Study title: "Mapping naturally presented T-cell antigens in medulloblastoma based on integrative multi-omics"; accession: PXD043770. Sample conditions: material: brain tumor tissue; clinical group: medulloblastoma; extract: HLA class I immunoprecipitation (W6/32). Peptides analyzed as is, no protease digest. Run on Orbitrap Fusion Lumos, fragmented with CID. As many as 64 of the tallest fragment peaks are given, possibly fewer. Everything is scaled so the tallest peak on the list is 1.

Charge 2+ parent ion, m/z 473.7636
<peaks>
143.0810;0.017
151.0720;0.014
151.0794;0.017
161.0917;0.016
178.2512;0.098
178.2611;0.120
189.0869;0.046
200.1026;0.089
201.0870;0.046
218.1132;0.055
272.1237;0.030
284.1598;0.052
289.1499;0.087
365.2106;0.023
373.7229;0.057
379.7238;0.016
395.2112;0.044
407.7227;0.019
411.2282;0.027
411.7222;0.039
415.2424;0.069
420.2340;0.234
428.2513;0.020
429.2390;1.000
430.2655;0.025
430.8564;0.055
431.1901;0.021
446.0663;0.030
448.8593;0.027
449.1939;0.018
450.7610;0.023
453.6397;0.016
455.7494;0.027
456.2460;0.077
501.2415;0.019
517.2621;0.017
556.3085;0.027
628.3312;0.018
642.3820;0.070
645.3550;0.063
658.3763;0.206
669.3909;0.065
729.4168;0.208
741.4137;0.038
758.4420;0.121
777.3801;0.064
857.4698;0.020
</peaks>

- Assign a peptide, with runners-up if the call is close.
  STIKEVAQA
Estimated probability: 99%

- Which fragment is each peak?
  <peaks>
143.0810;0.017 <n/a>
151.0720;0.014 <n/a>
151.0794;0.017 <n/a>
161.0917;0.016 <a2>
178.2512;0.098 <n/a>
178.2611;0.120 <n/a>
189.0869;0.046 <b2>
200.1026;0.089 <y2-H2O>
201.0870;0.046 <y2-NH3>
218.1132;0.055 <y2>
272.1237;0.030 <y3-NH3>
284.1598;0.052 <b3-H2O>
289.1499;0.087 <y3>
365.2106;0.023 <b7++>
373.7229;0.057 <n/a>
379.7238;0.016 <y7++>
395.2112;0.044 <n/a>
407.7227;0.019 <n/a>
411.2282;0.027 <n/a>
411.7222;0.039 <n/a>
415.2424;0.069 <n/a>
420.2340;0.234 <b8-H2O++>
428.2513;0.020 <KEVA internal>
429.2390;1.000 <b8++>
430.2655;0.025 <b4>
430.8564;0.055 <n/a>
431.1901;0.021 <n/a>
446.0663;0.030 <n/a>
448.8593;0.027 <n/a>
449.1939;0.018 <n/a>
450.7610;0.023 <n/a>
453.6397;0.016 <n/a>
455.7494;0.027 <n/a>
456.2460;0.077 <n/a>
501.2415;0.019 <n/a>
517.2621;0.017 <y5>
556.3085;0.027 <n/a>
628.3312;0.018 <y6-NH3>
642.3820;0.070 <n/a>
645.3550;0.063 <y6>
658.3763;0.206 <b6>
669.3909;0.065 <n/a>
729.4168;0.208 <b7>
741.4137;0.038 <y7-NH3>
758.4420;0.121 <y7>
777.3801;0.064 <n/a>
857.4698;0.020 <b8>
</peaks>

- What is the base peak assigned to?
  What appears at m/z 429.2390 is b8++, namely the first 8 residues (STIKEVAQ), charge 2+.

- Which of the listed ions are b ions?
  b2, b4, b6, b7 and b8.

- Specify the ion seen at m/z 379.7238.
  You are looking at y7++ at m/z 379.7238, which corresponds to the last 7 residues (IKEVAQA), charge 2+.